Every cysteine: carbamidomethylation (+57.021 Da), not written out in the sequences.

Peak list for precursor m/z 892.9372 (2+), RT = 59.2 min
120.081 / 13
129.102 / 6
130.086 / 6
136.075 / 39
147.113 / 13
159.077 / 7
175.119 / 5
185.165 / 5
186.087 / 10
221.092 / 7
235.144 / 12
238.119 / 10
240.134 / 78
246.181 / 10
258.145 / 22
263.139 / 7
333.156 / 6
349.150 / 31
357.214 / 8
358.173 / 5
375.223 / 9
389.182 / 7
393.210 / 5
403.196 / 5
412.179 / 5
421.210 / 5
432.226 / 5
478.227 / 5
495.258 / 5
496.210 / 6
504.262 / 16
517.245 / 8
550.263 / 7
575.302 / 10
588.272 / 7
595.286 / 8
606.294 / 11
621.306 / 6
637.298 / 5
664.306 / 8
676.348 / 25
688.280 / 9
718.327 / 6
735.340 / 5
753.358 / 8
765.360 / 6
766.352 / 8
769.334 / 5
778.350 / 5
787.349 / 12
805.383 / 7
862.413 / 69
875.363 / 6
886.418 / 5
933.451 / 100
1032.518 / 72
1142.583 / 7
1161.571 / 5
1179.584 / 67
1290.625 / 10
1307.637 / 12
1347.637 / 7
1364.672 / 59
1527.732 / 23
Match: ASVYGQFVAGETAEEVK
Estimated confidence: firm, 99%
Modifications: none | Formula: C79H121N19O28 | Bonds covered: 15 of 16 | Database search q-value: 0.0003 | Measured neutral mass: 1783.860 Da
What each peak is: 120.081 imm. F, 129.102 y1-H2O, 130.086 y1-NH3, 136.075 imm. Y, 147.113 y1, 159.077 b2, 186.087 int GQ, 221.092 int YG, 235.144 int VY-CO, 240.134 b3-H2O, 246.181 y2, 258.145 b3, 263.139 int VY, 333.156 int GQF, 349.150 int YGQ, 357.214 y3-H2O, 375.223 y3, 393.210 a4, 403.196 b4-H2O, 421.210 b4, 432.226 int GQFV, 478.227 b5, 504.262 y4, 575.302 y5, 588.272 b6-H2O, 606.294 b6, 676.348 y6, 735.340 b7-H2O, 753.358 b7, 805.383 y7, 862.413 y8, 933.451 y9, 1032.518 y10, 1161.571 y11-H2O, 1179.584 y11, 1290.625 y12-NH3, 1307.637 y12, 1347.637 y13-NH3, 1364.672 y13, 1527.732 y14

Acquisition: Material from Homo sapiens was analysed. The sample was digested using trypsin. The mass spectrometer used was Orbitrap Exploris 480, with HCD as the fragmentation method.